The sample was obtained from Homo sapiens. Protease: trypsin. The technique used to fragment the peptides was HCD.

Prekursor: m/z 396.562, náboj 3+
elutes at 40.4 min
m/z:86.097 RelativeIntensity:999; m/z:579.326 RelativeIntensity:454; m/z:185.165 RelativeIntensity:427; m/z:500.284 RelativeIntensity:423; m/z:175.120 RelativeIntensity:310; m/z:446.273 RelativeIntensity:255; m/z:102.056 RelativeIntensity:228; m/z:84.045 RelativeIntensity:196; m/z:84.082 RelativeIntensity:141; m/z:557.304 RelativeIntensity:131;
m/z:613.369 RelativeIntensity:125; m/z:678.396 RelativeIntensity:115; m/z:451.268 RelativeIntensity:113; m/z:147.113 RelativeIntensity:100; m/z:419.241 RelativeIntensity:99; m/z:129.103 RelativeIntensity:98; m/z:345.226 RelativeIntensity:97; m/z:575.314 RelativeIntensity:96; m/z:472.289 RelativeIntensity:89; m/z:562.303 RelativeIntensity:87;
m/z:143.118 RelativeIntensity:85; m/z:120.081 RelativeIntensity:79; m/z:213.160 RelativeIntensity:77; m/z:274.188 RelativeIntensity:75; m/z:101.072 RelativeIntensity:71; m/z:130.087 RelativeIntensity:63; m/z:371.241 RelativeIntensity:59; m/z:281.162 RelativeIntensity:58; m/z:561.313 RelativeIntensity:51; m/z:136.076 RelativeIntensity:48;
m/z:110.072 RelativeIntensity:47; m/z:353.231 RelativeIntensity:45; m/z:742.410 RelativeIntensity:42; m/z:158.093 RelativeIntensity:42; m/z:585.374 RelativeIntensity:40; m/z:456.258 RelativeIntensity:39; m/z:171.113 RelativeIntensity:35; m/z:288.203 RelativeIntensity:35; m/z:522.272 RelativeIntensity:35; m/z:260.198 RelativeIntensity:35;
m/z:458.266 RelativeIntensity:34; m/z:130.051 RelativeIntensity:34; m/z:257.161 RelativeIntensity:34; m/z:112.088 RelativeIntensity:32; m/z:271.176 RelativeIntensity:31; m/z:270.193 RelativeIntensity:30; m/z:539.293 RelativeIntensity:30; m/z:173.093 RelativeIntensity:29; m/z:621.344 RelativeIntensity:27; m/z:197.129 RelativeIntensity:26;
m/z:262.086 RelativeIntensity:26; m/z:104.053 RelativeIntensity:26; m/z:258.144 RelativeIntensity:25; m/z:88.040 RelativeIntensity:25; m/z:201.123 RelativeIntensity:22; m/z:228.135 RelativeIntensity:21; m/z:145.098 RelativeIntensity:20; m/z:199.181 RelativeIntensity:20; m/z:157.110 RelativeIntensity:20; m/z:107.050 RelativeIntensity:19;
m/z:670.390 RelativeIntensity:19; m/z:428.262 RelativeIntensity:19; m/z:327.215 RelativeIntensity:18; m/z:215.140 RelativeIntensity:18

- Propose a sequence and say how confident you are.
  {"RLTELETAVR": "secure, 99%"}

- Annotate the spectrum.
  175.12 [y1] | 274.19 [y2] | 345.23 [y3] | 446.27 [y4] | 575.31 [y5] | 270.19 [b2] | 371.24 [b3] | 500.28 [b4] | 613.37 [b5] | 742.41 [b6] | 157.11 [y1-18] | 158.09 [y1-17] | 257.16 [y2-17] | 327.22 [y3-18] | 428.26 [y4-18] | 557.30 [y5-18] | 670.39 [y6-18] | 353.23 [b3-18] | 472.29 [a4] | 585.37 [a5] | 143.12 [internal AV-28] | 145.10 [internal TA-28] | 171.11 [internal AV] | 173.09 [internal TA] | 197.13 [internal LT-18] | 215.14 [internal LT] | 84.05 [immonium E-18] | 86.10 [immonium L/I] | 102.06 [immonium E] | 112.09 [immonium R-17]

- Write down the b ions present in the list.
  b2, b3, b4, b5 and b6.